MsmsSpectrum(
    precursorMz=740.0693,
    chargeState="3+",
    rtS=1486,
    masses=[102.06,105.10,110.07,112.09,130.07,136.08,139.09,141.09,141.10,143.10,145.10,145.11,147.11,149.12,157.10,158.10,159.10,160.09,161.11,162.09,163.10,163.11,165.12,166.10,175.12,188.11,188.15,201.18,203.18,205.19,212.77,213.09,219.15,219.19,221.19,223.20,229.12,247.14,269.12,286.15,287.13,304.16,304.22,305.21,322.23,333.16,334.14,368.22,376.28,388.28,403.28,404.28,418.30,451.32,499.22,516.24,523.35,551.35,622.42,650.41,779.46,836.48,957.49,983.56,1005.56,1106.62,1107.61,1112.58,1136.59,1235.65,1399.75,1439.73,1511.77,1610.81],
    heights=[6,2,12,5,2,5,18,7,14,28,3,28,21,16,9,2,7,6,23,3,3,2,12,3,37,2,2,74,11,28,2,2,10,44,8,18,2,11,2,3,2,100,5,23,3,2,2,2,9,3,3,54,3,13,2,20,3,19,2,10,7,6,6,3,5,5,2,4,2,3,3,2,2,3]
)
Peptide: [iTRAQ8plex]-VFVEGFETGK[iTRAQ8plex]PDER
Match confidence: 0.99
Other contenders: none
Modifications: an iTRAQ 8-plex tag on the N-terminus and an iTRAQ 8-plex tag on K10 | Calculated mass: 2217.1891 Da | Intensity explained: 40% | Bonds covered: 11 of 13 | Protein match: Tyrosine--tRNA ligase (A0A3Q1FK66) | Taxon: Acanthochromis polyacanthus
What each peak is: 102.06 (imm(E)) | 112.09 (imm(R-NH3)) | 175.12 (y1+) | 286.15 (y2-H2O+) | 287.13 (y2-NH3+) | 304.16 (y2+) | 305.21 (tag ion) | 334.14 (internal-EGF) | 376.28 (a1+) | 404.28 (b1+) | 499.22 (y4-NH3+) | 516.24 (y4+) | 523.35 (a2+) | 551.35 (b2+) | 622.42 (a3+) | 650.41 (b3+) | 779.46 (b4+) | 836.48 (b5+) | 983.56 (b6+) | 1005.56 (y6+) | 1106.62 (y7+) | 1112.58 (b7+) | 1235.65 (y8+) | 1439.73 (y10+)

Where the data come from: Species: Acanthochromis polyacanthus. The sample: material: whole brain; time: juvenile, 5 weeks old; extract: protein, tryptic peptides, SCX fractionated; mixed channels: control and elevated CO2 (short-term, long-term, inter-generational) for sensitive and tolerant parental phenotypes. Proteolysis: trypsin. Spectra from Q Exactive HF.